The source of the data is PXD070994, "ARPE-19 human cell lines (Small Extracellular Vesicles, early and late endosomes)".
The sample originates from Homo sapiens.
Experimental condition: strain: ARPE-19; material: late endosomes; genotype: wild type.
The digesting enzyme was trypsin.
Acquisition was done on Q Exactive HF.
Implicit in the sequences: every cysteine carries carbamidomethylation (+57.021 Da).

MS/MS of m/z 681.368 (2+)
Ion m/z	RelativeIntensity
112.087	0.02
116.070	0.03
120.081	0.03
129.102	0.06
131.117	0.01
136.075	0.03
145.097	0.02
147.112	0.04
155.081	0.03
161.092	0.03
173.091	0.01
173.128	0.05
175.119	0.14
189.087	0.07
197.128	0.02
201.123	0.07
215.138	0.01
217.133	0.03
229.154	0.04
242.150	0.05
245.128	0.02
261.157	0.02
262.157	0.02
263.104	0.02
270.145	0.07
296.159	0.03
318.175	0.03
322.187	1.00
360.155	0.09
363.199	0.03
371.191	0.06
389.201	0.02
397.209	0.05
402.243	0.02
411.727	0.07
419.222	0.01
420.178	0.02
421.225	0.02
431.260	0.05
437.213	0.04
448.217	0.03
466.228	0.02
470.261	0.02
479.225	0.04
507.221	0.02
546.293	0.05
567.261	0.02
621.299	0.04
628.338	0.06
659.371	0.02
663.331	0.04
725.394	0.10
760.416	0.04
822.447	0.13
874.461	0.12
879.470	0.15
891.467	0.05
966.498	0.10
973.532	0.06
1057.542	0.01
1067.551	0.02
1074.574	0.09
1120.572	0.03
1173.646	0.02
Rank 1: STVTVNTIDLGNK (99%)
Modified residues: none
Share of listed intensity explained: 24%
Bonds covered: 11 of 12
Protein: Inositol 1,4,5-trisphosphate-gated calcium channel ITPR2 (ITPR2, Q14571)
Residues: 1823-1835
Taxon: Homo sapiens
Order taken from the database: S1-T2
Ions assigned: 129.102 y1-H2O, 147.112 y1, 161.092 a2, 189.087 b2, 261.157 y2, 270.145 b3-H2O, 318.175 y3, 371.191 b4-H2O, 389.201 b4, 431.260 y4, 470.261 b5-H2O, 546.293 y5, 659.371 y6, 760.416 y7, 874.461 y8, 973.532 y9, 1057.542 y10-NH3, 1074.574 y10, 1173.646 y11